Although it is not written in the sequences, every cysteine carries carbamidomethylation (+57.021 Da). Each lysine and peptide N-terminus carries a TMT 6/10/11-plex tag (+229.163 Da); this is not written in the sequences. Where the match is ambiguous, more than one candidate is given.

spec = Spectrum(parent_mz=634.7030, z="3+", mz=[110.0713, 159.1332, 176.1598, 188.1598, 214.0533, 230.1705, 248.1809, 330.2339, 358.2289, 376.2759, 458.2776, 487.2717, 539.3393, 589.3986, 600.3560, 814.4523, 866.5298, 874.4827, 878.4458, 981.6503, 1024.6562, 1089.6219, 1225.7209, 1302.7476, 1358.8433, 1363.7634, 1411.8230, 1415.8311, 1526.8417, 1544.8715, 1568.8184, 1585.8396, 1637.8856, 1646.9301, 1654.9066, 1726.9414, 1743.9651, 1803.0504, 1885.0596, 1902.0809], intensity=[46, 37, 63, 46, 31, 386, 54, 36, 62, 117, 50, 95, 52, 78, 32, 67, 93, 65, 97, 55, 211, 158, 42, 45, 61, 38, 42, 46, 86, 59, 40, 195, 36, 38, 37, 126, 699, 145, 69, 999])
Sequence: QEIYDKQYK
How sure: near certain, 99%
Runners-up: none close
Modifications: only the fixed ones
Share of listed intensity explained: 27%
Cleavages seen: 6 of 8
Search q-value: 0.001
Protein: Isocitrate dehydrogenase [NADP] cytoplasmic (IDH1, O75874)
Location: 228-236
Taxon: Homo sapiens
Specificity: one end was not made by the enzyme
Interpreted peaks: 230.1705 is whole tag, 330.2339 is a1, 358.2289 is b1, 376.2759 is y1, 487.2717 is b2, 539.3393 is y2, 600.3560 is b3, 878.4458 is b5, 1024.6562 is y4, 1302.7476 is y6, 1363.7634 is b7, 1415.8311 is y7, 1544.8715 is y8

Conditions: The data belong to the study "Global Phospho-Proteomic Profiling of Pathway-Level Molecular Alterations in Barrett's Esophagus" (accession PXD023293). Sample species: Homo sapiens. Protease for the digest: trypsin. Spectra from Q Exactive HF-X. The software merged each recognised isotope cluster into one peak at charge 1.